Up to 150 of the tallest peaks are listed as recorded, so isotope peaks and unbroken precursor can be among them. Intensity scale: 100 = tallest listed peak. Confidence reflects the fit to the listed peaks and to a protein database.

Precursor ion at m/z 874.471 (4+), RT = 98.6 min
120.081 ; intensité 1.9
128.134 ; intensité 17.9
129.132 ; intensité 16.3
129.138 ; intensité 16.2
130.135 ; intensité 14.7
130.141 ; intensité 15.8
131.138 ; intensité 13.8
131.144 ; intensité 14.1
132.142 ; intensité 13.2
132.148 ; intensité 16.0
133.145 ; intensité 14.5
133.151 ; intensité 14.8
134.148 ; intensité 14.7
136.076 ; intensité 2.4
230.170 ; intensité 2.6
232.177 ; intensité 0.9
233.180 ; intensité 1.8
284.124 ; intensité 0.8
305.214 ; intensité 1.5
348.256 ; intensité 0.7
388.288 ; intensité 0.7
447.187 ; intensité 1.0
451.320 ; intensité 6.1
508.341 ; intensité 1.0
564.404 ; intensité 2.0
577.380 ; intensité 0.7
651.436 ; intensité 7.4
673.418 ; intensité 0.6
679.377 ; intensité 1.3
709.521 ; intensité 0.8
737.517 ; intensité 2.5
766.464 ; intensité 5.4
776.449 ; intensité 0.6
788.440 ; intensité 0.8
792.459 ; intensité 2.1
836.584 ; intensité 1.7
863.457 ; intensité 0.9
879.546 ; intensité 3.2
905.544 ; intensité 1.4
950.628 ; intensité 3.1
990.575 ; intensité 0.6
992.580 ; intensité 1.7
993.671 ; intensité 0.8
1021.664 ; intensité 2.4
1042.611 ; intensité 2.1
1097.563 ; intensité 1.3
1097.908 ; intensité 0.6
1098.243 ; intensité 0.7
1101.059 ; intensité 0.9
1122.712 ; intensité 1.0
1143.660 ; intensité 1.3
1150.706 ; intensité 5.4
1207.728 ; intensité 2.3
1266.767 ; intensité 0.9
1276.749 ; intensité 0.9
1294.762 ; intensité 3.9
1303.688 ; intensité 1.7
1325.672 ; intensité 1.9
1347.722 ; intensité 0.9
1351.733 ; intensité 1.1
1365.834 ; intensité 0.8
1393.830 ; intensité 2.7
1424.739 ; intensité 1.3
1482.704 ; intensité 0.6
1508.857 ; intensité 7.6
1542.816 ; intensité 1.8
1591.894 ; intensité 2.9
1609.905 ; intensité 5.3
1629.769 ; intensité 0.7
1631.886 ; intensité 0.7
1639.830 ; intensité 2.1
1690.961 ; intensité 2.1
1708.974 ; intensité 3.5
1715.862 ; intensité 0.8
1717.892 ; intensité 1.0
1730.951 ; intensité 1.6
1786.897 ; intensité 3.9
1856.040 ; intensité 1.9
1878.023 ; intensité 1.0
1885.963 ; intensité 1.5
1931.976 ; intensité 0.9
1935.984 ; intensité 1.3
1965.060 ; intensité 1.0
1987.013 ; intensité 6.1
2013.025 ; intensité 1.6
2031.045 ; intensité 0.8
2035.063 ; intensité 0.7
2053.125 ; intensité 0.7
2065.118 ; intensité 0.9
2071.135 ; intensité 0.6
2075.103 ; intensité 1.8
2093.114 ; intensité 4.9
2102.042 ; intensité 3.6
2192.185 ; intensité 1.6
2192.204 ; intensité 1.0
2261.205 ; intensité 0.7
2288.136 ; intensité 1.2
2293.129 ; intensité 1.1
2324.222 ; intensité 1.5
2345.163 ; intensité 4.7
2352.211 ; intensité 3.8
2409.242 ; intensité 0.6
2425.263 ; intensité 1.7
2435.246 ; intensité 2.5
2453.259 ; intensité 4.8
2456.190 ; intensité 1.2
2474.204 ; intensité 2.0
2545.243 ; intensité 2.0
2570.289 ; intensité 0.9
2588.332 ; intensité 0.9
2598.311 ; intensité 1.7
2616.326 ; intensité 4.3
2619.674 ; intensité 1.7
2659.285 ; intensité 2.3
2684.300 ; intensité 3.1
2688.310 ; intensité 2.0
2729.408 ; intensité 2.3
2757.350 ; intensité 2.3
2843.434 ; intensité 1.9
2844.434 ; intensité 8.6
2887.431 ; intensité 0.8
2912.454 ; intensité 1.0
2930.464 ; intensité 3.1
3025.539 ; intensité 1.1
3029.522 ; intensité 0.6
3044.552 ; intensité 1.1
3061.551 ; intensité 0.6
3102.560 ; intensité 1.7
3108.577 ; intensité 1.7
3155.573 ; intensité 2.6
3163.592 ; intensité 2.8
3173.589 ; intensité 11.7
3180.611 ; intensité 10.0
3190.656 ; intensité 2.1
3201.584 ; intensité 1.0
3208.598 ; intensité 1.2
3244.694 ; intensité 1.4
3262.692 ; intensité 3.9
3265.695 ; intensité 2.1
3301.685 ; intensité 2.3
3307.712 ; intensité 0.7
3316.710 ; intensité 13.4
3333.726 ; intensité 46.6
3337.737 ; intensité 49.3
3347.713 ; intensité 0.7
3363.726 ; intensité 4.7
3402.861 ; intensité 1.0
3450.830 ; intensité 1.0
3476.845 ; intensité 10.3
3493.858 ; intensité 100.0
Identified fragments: none made
Best hit: no confident match
Measured neutral mass: 3493.855 Da

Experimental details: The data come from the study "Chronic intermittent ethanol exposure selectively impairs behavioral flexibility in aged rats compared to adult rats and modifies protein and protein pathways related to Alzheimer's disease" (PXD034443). This sample is of Rattus norvegicus origin. The sample: material: hippocampus; time: aged (70 weeks old at start); tmt mix: ethanol gavage and water gavage rats; fraction: 14. Peptides were produced with trypsin as the protease. The mass spectrometer was Q Exactive HF.